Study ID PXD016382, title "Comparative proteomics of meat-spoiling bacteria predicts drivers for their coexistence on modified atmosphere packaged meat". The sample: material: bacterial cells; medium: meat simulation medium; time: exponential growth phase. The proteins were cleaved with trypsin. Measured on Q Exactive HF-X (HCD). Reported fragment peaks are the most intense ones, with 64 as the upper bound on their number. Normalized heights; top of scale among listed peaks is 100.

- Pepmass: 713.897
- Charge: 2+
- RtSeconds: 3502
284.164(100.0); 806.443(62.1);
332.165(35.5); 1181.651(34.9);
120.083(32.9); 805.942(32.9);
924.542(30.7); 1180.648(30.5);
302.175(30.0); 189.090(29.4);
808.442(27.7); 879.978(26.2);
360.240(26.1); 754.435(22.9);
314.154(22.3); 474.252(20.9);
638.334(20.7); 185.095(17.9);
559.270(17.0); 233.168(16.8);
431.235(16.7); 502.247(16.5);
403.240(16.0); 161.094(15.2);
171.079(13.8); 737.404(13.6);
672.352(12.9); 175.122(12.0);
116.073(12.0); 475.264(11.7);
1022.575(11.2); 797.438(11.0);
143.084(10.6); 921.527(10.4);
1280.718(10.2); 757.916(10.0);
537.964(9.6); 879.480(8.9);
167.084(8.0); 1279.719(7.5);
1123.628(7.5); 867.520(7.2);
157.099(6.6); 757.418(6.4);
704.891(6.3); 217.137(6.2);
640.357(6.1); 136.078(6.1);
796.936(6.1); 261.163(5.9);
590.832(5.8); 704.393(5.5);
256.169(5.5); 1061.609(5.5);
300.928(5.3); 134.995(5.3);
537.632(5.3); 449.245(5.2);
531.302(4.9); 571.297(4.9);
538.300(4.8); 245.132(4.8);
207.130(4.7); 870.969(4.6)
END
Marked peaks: y3 = 360.240 | y4 = 475.264 | y5 = 638.334 | y6 = 737.404 | y7 = 808.442 | y8 = 921.527 | y9 = 1022.575 | y10 = 1123.628 | y11 = 1180.648 | y11++ = 590.832 | y12 = 1279.719 | y12++ = 640.357 | parent-H2O++ = 704.891 | immonium F = 120.083 | immonium Y = 136.078 | y11 isotope = 1181.651 | y12 isotope = 1280.718
Peptide matches:
- FVGTTIAVYDGRK	99%
Modified residues: none | Calculated monoisotopic mass: 1425.7616 Da | Bonds covered: 10 of 12 | From protein: Small ribosomal subunit protein uS19 (rpsS, A0A1D2LH67) | Peptide ends: one end was not made by the enzyme